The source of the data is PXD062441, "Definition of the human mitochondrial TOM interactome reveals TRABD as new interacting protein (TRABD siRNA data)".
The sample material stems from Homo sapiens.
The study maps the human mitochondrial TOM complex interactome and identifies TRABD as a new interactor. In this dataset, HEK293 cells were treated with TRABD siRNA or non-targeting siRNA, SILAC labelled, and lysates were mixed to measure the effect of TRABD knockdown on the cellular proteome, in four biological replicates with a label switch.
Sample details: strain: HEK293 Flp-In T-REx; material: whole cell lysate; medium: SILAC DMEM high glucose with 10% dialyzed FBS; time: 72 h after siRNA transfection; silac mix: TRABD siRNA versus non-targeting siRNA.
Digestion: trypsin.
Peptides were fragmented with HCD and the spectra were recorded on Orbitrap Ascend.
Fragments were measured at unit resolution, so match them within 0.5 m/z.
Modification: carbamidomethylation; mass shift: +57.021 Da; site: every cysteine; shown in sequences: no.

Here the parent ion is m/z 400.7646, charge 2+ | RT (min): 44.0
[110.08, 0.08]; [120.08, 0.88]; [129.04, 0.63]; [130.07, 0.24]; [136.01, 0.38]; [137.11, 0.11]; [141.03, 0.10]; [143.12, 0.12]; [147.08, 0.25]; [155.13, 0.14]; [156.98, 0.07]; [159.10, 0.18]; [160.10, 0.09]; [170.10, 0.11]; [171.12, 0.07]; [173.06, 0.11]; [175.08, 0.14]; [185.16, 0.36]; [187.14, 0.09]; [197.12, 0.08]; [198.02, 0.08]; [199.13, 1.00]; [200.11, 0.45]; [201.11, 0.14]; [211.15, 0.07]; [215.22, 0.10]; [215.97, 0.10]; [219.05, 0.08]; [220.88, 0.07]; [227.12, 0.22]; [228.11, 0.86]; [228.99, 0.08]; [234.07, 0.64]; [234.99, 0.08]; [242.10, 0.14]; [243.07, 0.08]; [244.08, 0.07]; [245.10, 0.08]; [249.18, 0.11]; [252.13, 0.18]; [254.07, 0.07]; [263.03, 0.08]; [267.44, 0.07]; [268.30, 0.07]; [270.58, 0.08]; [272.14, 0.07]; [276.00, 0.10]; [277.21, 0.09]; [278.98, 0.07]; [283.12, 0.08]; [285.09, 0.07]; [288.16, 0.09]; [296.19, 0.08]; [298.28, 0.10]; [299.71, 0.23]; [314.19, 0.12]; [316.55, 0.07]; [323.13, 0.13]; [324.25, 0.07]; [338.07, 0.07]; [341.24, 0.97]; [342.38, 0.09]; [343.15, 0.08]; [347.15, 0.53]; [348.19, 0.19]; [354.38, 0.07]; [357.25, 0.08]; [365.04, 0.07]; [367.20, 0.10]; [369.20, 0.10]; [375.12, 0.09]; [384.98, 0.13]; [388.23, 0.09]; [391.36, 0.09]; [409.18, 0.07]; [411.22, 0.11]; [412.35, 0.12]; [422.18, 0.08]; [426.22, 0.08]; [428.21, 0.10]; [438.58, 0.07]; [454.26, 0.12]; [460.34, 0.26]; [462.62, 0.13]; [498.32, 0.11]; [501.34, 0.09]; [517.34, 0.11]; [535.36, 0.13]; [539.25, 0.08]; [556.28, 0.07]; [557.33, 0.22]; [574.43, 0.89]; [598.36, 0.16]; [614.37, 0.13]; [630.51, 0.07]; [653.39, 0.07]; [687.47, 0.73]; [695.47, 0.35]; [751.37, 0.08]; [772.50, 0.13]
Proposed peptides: {"LLNLISK": "98%"}
Modifications: none
Chemical formula: C37H69N9O10
Calculated monoisotopic mass: 799.5167 Da
Error: -2.6 ppm
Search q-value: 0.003
Measured neutral mass: 799.515 Da
Peak identities: 199.13 [a2]; 341.24 [b3]; 574.43 [y5]; 687.47 [y6]; 234.07 [y2]; 129.04 [y1-H2O]; 347.15 [y3]; 460.34 [y4]; 147.08 [y1]; 227.12 [b2]; 557.33 [y5-NH3]; 323.13 [b3-H2O]; 454.26 [b4]; 556.28 [y5-H2O]